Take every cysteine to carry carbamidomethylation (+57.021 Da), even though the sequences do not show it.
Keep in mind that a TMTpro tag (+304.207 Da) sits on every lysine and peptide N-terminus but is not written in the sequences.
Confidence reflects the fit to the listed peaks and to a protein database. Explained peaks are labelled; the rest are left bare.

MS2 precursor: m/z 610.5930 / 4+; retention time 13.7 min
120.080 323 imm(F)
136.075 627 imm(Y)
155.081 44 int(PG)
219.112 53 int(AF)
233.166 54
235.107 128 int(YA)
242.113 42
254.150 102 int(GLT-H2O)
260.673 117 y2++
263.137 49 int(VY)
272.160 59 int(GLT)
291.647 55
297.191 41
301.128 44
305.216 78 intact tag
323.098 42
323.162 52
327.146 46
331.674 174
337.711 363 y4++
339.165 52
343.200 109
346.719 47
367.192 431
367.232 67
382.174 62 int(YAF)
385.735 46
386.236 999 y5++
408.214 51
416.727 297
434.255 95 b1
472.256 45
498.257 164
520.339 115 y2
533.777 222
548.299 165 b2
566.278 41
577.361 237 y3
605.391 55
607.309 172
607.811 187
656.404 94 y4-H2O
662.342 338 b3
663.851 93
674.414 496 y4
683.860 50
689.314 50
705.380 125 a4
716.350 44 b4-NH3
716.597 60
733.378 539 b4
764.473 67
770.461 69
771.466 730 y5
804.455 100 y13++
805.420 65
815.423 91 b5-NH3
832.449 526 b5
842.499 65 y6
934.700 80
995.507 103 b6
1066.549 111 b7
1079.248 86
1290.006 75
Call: ENNAVYAFLGLTAPPGS[-18.0106]K (fairly confident)
Modified residues: dehydration on S17 | Precursor mass error: -1.1 ppm | Matched intensity: 68% | Backbone bonds with an ion: 12 of 17 | Precursor neutral mass: 2438.343 Da | Order taken from the database: F8-T12, S17-K18

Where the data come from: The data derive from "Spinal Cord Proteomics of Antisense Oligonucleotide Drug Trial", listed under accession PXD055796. The sample material stems from Homo sapiens. enzyme=trypsin. Tandem mass spectra were obtained on Orbitrap Astral by means of HCD fragmentation.